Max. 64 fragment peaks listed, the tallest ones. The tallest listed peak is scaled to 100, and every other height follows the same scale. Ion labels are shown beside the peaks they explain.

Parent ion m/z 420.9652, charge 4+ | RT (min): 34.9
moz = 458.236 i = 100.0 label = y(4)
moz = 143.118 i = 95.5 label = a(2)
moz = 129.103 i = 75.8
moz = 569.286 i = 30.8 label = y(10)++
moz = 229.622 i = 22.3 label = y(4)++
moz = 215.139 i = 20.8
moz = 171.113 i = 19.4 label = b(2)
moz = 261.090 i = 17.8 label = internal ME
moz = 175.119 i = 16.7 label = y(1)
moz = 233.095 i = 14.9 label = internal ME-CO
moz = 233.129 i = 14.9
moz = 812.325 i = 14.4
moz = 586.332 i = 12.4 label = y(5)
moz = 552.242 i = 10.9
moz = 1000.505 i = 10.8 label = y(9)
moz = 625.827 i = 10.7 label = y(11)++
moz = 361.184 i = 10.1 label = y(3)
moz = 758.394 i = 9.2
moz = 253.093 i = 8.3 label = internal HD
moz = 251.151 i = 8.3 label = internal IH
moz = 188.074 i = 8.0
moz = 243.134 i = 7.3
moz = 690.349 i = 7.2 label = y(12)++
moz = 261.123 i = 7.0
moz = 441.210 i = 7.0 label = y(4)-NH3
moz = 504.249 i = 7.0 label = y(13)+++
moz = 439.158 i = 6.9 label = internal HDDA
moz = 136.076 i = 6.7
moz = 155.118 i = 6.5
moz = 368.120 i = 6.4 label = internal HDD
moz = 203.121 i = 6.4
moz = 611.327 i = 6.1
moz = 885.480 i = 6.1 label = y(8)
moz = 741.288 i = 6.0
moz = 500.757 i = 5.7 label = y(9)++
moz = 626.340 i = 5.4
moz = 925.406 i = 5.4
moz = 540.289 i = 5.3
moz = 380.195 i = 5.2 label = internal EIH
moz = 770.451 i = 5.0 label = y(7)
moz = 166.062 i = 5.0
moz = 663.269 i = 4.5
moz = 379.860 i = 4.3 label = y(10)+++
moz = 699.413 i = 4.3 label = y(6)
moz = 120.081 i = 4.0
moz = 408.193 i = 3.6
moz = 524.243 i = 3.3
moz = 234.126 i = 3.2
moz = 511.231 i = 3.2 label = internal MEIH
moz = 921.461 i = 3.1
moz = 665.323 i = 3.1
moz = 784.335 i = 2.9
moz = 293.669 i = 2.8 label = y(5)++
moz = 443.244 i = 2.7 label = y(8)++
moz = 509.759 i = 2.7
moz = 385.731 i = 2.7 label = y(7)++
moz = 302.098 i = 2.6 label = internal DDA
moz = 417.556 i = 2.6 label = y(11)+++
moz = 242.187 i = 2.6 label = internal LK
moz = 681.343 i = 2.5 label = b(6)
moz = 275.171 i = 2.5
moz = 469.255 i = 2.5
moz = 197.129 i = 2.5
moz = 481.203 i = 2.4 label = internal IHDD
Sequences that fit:
- AVMEIHDDALKPGER | 0.99
Modified residues: none
Formula: C71H117N21O24S
Calculated monoisotopic mass: 1679.8301 Da
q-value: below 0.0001
Source protein: Adenine phosphoribosyltransferase (apt, A1B843)
Protein positions: 111-125
Measured neutral mass: 1679.832 Da
Residues the ladder does not order: A1-V2, G13-E14
Another precursor seems to contribute: LEPYFAAGHAGK/3 at m/z 420.88, with b(2) 243.134, y(3) 275.171, y(5) 469.255, y(6) 540.289, y(7) 611.327, y(8) 758.394, y(9) 921.461

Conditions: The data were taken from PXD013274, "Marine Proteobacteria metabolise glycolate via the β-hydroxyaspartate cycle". Material from Paracoccus denitrificans PD1222 was analysed. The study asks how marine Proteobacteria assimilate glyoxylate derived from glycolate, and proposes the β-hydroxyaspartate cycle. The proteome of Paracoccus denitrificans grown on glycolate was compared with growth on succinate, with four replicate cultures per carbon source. The sample: strain: PD1222; material: cells; time: mid-exponential phase; extract: SDS lysate, tryptic peptides (SP3). The sample was digested using trypsin. Mass spectrometer: Q Exactive.